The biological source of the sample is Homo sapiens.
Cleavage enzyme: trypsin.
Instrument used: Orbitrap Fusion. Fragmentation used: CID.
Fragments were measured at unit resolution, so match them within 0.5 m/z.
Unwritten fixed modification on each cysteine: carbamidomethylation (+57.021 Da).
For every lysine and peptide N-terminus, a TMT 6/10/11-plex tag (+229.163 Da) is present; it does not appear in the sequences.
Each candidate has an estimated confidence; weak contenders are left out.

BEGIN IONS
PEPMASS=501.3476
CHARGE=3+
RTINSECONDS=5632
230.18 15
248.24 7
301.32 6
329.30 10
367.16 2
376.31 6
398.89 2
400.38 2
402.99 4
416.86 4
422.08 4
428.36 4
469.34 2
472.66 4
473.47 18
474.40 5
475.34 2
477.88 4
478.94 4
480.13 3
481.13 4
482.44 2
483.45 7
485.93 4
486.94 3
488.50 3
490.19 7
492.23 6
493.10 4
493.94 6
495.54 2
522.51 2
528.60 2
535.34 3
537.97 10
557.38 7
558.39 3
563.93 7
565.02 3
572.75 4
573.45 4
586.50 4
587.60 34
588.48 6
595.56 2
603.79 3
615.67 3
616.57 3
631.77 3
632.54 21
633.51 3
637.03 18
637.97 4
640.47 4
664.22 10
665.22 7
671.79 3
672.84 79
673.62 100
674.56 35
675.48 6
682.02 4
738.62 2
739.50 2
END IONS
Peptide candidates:
1. VVEIVKK (70%)
2. VVELVKK (25%)
I/L variants: identical fragment masses.
Observed mass: 1501.021 Da
Ion assignments, taking the likeliest candidate:
329.30 b1+
428.36 b2+
473.47 y4++
537.97 y5++
557.38 b3+
558.39 b3+ isotope
587.60 y6++